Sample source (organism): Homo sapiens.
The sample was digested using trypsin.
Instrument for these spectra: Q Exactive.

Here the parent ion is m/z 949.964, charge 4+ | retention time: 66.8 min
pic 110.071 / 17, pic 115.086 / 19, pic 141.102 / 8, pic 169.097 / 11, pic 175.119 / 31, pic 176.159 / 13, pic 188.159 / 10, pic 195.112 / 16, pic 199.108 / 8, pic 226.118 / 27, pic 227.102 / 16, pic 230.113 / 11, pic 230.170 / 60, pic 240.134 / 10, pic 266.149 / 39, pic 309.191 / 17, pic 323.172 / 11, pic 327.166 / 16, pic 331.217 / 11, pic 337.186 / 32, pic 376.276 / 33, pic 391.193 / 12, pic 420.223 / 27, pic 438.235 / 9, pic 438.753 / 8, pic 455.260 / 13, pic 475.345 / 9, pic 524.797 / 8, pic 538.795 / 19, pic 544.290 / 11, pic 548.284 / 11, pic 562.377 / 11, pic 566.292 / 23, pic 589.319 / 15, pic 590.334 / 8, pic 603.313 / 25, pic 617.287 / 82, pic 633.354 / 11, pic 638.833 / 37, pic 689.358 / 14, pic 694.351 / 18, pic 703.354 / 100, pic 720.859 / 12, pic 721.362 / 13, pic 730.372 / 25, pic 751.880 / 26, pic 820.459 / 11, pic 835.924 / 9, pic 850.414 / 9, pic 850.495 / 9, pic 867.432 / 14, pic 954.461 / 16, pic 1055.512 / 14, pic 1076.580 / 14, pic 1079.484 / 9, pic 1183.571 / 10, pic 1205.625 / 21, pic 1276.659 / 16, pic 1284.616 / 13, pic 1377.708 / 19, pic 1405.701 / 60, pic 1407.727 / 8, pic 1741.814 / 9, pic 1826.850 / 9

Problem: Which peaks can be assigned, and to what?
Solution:
m/z 110.071: imm. H
m/z 141.102: int PA-CO
m/z 169.097: int PA
m/z 175.119: y1
m/z 195.112: int PP
m/z 199.108: int EP-CO
m/z 226.118: int QP
m/z 227.102: int EP
m/z 230.113: int TQ
m/z 230.170: cleaved tag
m/z 240.134: int PAA
m/z 266.149: int PPA
m/z 327.166: int TQP
m/z 337.186: int PPAA
m/z 391.193: y3
m/z 438.235: int PPAAT
m/z 438.753: b3++
m/z 538.795: b5++
m/z 566.292: int PPAATQ
m/z 603.313: b6++
m/z 617.287: y5
m/z 638.833: b7++
m/z 694.351: b8-H2O++
m/z 703.354: b8++
m/z 730.372: y6
m/z 751.880: b9++
m/z 835.924: b11++
m/z 867.432: y7
m/z 954.461: y8
m/z 1055.512: y9
m/z 1076.580: b5
m/z 1183.571: y10
m/z 1205.625: b6
m/z 1276.659: b7
m/z 1284.616: y11
m/z 1377.708: a8
m/z 1405.701: b8
m/z 1826.850: y16

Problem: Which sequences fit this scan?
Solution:
  (tmt)-K(tmt)C(cam)EAEEAEPPAATQPQTSETQTSHLPESER [0.99]

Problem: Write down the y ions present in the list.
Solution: y1, y3, y5, y6, y7, y8, y9, y10, y11 and y16.

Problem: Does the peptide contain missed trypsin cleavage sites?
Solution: 1, on the C-terminal side of K1.

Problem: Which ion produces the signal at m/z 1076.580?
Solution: That's b5 at m/z 1076.580, in other words the first 5 residues (KCEAE), charge 1+.